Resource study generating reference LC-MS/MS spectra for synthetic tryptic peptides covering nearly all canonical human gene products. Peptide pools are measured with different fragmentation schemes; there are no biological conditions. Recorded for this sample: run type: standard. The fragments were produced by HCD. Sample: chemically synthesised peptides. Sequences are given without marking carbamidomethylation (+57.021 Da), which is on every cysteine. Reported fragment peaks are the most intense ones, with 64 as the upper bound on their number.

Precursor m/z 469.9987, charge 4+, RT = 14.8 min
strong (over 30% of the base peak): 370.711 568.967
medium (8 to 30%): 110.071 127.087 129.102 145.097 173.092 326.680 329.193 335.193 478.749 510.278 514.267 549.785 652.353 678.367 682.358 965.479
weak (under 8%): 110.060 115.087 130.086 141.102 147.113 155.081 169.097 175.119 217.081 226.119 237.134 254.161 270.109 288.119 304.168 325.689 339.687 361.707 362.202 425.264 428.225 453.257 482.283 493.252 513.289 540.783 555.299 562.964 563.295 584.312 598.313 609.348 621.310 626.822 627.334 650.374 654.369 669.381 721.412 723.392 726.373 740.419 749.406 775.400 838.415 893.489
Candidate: ATPRAQGPAATDAPSRPGR
Est. probability: 99%
Also possible: none
Modifications: none; Matched intensity: 75%; Bonds covered: 12 of 18; Order taken from the database: A1-T2, P3-R4, A5-Q6, P14-R16, P17-G18
Peaks accounted for:
- 175.119: y(1)
- 329.193: y(3)
- 669.381: y(6)
- 335.193: y(6)^2+
- 740.419: y(7)
- 370.711: y(7)^2+
- 428.225: y(8)^2+
- 478.749: y(9)^2+
- 514.267: y(10)^2+
- 549.785: y(11)^2+
- 598.313: y(12)^2+
- 626.822: y(13)^2+
- 726.373: y(15)^2+
- 568.967: y(17)^3+
- 173.092: b(2)
- 682.358: b(7)
- 555.299: y(5)-NH3
- 652.353: y(6)-NH3
- 326.680: y(6)-NH3^2+
- 723.392: y(7)-NH3
- 361.707: y(7)-H2O^2+
- 362.202: y(7)-NH3^2+
- 838.415: y(8)-NH3
- 540.783: y(11)-H2O^2+
- 155.081: b(2)-H2O
- 304.168: b(6)-H2O^2+
- 145.097: a(2)
- 654.369: a(7)
- 141.102: internal PA-CO
- 169.097: internal PA
- 217.081: internal TD
- 226.119: internal GPA
- 254.161: internal PR
- 270.109: internal ATD-H2O
- 288.119: internal ATD
- 453.257: internal PRAQ
- 510.278: internal PRAQG